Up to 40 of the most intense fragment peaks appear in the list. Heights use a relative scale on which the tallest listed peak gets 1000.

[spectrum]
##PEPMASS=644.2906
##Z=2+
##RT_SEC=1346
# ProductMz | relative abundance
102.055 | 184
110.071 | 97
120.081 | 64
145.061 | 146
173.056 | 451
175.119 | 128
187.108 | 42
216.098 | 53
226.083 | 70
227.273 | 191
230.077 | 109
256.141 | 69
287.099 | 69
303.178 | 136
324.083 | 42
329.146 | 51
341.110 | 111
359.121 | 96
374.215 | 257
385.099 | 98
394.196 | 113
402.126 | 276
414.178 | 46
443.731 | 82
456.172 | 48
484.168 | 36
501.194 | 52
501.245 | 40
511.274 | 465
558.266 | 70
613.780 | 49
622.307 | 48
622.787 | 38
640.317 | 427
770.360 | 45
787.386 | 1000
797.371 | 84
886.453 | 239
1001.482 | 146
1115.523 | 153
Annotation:
y1 +R	175.12
y3 +GA	303.18
y4 +A	374.22
y5 +H	511.27
y5(2+)	256.14
y6 +E	640.32
y7 +F	787.39
y7(2+)	394.20
y8 +V	886.45
y8(2+)	443.73
y9 +D	1001.48
y9(2+)	501.25
y10 +N	1115.52
y10(2+)	558.27
b1 +(carb)-E	173.06
b2 +N	287.10
b3 +D	402.13
b4 +V	501.19
y6-H2O	622.31
y7-NH3	770.36
b3-NH3	385.10
b4-NH3	484.17
a1	145.06
internal ND	230.08
internal NDV	329.15
internal FEH	414.18
Imm-E	102.06
Imm-H	110.07
Imm-F	120.08
Best hit: (carb)-ENDVFEHAGAR (confidence 0.90)
Calculated monoisotopic mass: 1286.5640 Da | Mass error: +2.1 ppm | Neutral mass: 1286.567 Da | Residues whose order the peaks leave open: G9-A10

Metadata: The peptides result from digestion with trypsin. Precursors were fragmented using HCD.